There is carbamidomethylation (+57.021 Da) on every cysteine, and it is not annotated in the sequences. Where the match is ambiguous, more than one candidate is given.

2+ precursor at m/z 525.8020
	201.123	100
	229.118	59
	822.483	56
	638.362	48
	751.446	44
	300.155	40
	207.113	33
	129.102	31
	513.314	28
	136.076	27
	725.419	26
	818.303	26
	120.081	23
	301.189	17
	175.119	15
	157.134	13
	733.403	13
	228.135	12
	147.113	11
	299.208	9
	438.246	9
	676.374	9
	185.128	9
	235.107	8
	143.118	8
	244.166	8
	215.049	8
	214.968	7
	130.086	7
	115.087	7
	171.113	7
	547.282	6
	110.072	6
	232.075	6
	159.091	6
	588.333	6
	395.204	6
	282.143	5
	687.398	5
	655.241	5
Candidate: DLALLSHGPK
Confidence in the match: confident
Could also be: none found
Elemental formula: C47H79N13O14
Mass error: +2.4 ppm
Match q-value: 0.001
Protein: Isocitrate dehydrogenase [NADP] (LOC100837048, I1IZH5)
Position in protein: 442-451
Protein's organism: Brachypodium distachyon
Measured neutral mass: 1049.589 Da
Residues the ladder does not order: D1-L2, L5-S6
Ion assignments: 147.11 is y1, 244.17 is y2, 301.19 is y3, 438.25 is y4, 638.36 is y6, 751.45 is y7, 822.48 is y8, 229.12 is b2, 300.16 is b3, 129.10 is y1-H2O, 130.09 is y1-NH3, 282.14 is b3-H2O, 201.12 is a2, 157.13 is internal LA-CO, 185.13 is internal LA, 395.20 is internal LSHG, 110.07 is immonium H

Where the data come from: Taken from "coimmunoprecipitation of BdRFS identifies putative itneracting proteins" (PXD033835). The biological material was derived from Brachypodium distachyon. The sample: material: leaf; health: healthy; extract: co-immunoprecipitation eluate, in-gel trypsin digest. Protein cleavage by trypsin. Measurements were performed with Q Exactive HF as the instrument. Where isotope peaks gave a fragment's charge, it was converted to its singly charged m/z.